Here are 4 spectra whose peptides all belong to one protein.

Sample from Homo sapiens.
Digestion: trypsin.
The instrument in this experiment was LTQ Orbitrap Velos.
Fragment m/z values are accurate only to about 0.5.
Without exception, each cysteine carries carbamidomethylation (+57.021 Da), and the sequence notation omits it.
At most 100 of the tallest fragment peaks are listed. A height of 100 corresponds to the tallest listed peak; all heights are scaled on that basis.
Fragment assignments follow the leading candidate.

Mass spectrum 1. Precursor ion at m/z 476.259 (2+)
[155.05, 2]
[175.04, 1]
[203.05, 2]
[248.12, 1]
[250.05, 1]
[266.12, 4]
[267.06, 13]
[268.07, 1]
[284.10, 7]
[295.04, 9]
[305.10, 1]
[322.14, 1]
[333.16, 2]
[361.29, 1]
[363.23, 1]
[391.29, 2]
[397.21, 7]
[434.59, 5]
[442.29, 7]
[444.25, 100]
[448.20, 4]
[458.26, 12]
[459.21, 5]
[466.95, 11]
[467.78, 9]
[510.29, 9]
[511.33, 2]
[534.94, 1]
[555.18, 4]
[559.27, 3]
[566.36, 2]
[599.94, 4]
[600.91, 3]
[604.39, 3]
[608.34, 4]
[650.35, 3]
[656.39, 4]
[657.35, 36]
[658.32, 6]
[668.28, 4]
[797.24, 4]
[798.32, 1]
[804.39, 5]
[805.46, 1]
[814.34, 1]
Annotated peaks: {"y1 +K[+8.0142]": 155.05, "y2 +E": 284.10, "y3 +I": 397.21, "y4 +L": 510.29, "y5 +F": 657.35, "y6 +F": 804.39, "b2 +M[+15.9949]F": 295.04, "b4 +FL": 555.18, "b5 +I": 668.28, "b6 +E": 797.24, "y2-H2O": 266.12, "b5-H2O": 650.35, "a2": 267.06, "precursor-H2O++": 466.95, "y4 isotope": 511.33, "y5 isotope": 658.32, "b6 isotope": 798.32, "y6 isotope": 805.46}
Peptide: M[+15.9949]FFLIEK[+8.0142]
Est. probability: 0.99

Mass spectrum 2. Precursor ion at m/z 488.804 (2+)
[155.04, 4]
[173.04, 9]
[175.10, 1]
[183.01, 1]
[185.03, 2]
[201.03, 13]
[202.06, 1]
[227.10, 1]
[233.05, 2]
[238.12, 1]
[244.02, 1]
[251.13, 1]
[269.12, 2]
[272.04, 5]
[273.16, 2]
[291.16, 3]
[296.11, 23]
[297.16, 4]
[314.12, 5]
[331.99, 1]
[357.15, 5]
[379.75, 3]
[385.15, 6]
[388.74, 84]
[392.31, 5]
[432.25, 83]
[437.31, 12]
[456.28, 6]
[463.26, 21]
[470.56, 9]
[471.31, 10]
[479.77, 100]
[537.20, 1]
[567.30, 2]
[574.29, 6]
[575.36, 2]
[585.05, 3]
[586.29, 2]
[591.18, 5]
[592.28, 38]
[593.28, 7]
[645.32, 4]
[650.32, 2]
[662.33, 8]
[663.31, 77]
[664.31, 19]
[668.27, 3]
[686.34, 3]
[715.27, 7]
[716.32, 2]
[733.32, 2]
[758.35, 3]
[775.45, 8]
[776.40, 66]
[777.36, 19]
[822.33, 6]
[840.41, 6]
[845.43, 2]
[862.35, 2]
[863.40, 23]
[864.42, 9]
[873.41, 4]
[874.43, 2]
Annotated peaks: {"y1 +K[+8.0142]": 155.04, "y2 +K[+8.0142]": 291.16, "y3 +T": 392.31, "y4 +A": 463.26, "y5 +E": 592.28, "y6 +A": 663.31, "y7 +L": 776.40, "y7++": 388.74, "y8 +S": 863.40, "y8++": 432.25, "b2 +LS": 201.03, "b3 +L": 314.12, "b4 +A": 385.15, "b7 +EAT": 686.34, "b8 +K[+8.0142]": 822.33, "y5-H2O": 574.29, "y6-H2O": 645.32, "y7-H2O": 758.35, "y8-H2O": 845.43, "b2-H2O": 183.01, "b3-H2O": 296.11, "b6-H2O": 567.30, "b7-H2O": 668.27, "a2": 173.04, "a4": 357.15, "precursor-H2O++": 479.77, "y5-H2O isotope": 575.36, "y5 isotope": 593.28, "y6 isotope": 664.31, "y7 isotope": 777.36, "y8 isotope": 864.42}
Peptide: LSLAEATK[+8.0142]K[+8.0142]
Est. probability: 0.99

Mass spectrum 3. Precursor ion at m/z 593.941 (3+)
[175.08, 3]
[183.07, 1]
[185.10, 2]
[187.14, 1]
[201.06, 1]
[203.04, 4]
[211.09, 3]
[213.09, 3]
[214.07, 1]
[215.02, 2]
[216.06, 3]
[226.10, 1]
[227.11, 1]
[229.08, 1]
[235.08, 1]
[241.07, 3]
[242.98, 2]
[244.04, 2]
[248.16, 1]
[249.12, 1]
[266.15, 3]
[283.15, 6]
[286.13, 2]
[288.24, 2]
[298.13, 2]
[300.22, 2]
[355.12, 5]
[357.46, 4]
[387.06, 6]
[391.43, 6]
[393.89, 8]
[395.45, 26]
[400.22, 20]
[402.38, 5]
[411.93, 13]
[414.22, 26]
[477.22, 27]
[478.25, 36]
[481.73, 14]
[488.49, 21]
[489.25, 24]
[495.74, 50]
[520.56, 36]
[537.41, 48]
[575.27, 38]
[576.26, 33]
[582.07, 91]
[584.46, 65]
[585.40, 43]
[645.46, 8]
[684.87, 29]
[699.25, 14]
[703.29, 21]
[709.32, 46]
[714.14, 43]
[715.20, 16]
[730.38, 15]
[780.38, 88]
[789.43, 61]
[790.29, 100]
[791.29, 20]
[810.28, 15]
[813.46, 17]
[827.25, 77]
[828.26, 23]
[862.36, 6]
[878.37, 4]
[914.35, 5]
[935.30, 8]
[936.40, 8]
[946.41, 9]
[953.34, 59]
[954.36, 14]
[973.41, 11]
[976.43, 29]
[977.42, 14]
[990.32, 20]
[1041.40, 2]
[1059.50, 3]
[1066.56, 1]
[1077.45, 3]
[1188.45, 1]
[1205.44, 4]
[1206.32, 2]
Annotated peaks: {"y2 +QK[+8.0142]": 283.15, "y4 +YE": 575.27, "y4++": 288.24, "y5 +Q": 703.29, "y6 +S": 790.29, "y7 +Y": 953.34, "y7++": 477.22, "y13++": 789.43, "b2 +AM": 203.04, "b7": 714.14, "b7++": 357.46, "b8 +L": 827.25, "b8++": 414.22, "b9 +Y": 990.32, "b9++": 495.74, "b10 +S": 1077.45, "b11 +Q": 1205.44, "b12++ +Y": 684.87, "b14++ +EQ": 813.46, "y2-NH3": 266.15, "b8-NH3": 810.28, "a2": 175.08, "b7 isotope": 715.20, "y6 isotope": 791.29, "b8 isotope": 828.26, "y7 isotope": 954.36, "b11 isotope": 1206.32}
Peptide: AMGPENNLYSQYEQK[+8.0142]
Est. probability: 0.99

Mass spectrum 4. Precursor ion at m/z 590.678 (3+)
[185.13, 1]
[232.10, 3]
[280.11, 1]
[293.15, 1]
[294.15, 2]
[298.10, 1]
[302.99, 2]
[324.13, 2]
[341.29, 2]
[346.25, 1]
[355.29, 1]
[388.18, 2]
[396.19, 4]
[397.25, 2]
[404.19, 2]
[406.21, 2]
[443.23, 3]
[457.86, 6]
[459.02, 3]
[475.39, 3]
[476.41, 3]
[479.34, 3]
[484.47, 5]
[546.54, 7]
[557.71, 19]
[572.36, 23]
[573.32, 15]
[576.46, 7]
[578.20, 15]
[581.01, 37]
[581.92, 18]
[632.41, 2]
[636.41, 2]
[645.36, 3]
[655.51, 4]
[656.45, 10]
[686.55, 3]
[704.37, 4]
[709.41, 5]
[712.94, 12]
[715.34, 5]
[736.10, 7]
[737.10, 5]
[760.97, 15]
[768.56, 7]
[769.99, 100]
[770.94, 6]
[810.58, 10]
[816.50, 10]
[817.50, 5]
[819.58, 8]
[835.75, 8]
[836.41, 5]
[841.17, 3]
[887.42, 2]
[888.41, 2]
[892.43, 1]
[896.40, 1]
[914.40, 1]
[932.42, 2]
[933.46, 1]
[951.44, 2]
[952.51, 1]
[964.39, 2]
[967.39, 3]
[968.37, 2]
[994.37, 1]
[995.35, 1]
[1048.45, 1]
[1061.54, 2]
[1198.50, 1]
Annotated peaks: {"y3 +YEK[+4.0251]": 443.23, "y5 +EK[+4.0251]": 704.37, "y7 +EV": 932.42, "y10++ +IHE": 656.45, "y11++ +I": 712.94, "y12++ +N": 769.99, "y13+++ +K[+4.0251]": 557.71, "b2 +VK[+4.0251]": 232.10, "b5 +NII": 572.36, "b6 +H": 709.41, "b8 +EE": 967.39, "b8++": 484.47, "b13++": 810.58, "y12-H2O++": 760.97, "b11-H2O++": 655.51, "y7 isotope": 933.46, "b8 isotope": 968.37}
Peptide: VK[+4.0251]NIIHEEVEK[+4.0251]YEK[+4.0251]
Est. probability: 0.99

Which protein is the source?
Interferon-induced GTP-binding protein Mx2 (MX2, P20592).

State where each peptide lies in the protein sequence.
AMGPENNLYSQYEQK (82-96), LSLAEATKK (337-345), MFFLIEK (419-425), VKNIIHEEVEKYEK (472-485).

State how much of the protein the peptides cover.
That is 45 of 715 residues, so 6%.